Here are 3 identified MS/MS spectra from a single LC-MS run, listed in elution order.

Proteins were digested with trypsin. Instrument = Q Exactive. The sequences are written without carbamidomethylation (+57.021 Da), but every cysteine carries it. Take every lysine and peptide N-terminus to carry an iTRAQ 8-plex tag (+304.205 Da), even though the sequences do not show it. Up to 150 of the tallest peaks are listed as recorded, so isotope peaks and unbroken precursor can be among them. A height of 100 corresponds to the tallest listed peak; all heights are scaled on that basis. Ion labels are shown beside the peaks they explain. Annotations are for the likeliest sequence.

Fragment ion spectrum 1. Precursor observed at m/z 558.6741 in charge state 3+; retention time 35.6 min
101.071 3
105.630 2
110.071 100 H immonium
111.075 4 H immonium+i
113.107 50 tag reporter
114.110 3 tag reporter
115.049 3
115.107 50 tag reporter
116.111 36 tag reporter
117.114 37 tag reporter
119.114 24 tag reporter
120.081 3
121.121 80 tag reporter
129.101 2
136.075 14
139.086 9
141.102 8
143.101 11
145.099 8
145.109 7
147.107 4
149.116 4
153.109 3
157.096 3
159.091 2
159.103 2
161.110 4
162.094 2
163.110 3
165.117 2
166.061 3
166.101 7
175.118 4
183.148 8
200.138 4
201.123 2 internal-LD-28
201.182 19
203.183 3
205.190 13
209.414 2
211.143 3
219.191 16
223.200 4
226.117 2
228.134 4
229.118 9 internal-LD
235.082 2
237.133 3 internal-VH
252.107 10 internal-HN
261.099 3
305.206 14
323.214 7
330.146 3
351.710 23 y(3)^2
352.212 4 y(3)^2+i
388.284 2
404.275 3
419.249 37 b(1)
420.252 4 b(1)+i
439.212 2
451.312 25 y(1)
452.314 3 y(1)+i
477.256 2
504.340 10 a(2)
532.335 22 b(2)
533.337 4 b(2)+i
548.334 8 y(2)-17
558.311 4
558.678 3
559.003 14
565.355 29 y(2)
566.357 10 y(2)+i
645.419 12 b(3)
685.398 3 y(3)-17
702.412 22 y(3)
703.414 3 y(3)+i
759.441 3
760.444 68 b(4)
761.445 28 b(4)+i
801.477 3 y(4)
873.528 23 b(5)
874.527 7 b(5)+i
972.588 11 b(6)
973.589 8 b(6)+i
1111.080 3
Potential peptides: {"NILDIVHNK": 0.99}

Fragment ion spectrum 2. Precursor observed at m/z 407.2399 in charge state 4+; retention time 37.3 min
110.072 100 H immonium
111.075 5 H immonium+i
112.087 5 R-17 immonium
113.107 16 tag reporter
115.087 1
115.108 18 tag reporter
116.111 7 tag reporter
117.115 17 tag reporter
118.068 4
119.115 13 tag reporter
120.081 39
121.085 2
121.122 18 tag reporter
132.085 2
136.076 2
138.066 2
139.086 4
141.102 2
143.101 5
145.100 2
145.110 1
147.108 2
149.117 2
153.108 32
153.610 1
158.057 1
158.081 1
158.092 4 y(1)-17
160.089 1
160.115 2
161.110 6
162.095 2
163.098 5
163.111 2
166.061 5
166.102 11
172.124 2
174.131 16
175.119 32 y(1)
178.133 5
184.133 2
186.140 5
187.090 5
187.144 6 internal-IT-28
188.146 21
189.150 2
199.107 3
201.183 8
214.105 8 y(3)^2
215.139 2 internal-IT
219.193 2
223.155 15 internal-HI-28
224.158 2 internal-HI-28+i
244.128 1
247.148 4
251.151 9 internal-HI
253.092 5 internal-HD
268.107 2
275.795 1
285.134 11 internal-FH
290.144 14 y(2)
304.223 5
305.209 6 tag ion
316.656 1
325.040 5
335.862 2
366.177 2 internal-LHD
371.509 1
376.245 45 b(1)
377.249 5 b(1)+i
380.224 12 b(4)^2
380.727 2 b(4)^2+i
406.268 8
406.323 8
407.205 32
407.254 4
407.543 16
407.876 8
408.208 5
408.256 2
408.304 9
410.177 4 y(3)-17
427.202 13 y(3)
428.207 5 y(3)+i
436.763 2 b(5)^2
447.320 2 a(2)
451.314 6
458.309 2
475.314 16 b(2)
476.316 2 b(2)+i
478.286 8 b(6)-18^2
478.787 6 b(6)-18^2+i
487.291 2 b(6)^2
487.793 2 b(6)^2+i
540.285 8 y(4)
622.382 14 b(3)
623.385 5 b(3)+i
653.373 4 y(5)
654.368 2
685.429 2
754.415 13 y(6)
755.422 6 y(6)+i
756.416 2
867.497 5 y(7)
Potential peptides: {"AVFHITLLHDR": 0.99}

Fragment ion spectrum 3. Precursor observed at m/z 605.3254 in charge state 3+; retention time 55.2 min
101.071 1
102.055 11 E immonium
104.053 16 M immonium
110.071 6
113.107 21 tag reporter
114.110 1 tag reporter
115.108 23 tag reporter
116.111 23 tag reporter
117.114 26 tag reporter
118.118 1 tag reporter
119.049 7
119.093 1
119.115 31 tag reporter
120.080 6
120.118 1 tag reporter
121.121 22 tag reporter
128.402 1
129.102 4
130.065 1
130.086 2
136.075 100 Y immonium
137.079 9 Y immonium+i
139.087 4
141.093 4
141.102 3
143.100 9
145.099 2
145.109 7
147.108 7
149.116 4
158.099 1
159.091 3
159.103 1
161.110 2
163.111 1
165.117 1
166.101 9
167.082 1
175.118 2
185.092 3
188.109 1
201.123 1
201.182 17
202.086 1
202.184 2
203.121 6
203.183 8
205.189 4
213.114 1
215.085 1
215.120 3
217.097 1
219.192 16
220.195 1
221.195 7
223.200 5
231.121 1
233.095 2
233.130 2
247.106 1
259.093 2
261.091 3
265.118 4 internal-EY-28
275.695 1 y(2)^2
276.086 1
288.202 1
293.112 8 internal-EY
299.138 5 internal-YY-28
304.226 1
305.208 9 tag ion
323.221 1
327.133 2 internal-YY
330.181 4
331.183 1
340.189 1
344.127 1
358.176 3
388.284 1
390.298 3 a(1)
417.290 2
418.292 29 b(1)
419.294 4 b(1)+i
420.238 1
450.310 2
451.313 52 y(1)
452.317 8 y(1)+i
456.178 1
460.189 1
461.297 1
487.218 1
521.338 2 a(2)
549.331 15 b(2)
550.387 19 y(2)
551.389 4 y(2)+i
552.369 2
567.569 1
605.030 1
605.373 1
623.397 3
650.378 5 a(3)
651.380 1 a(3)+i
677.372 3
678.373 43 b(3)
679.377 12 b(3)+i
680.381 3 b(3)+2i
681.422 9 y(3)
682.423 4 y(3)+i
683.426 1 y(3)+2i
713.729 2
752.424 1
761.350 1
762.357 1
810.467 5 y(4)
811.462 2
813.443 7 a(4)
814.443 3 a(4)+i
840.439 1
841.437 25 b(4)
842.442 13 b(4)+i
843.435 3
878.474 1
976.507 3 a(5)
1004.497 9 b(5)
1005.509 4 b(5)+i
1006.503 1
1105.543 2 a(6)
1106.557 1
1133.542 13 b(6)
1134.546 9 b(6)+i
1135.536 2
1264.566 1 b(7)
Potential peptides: {"LMEYYEMVK": 0.99}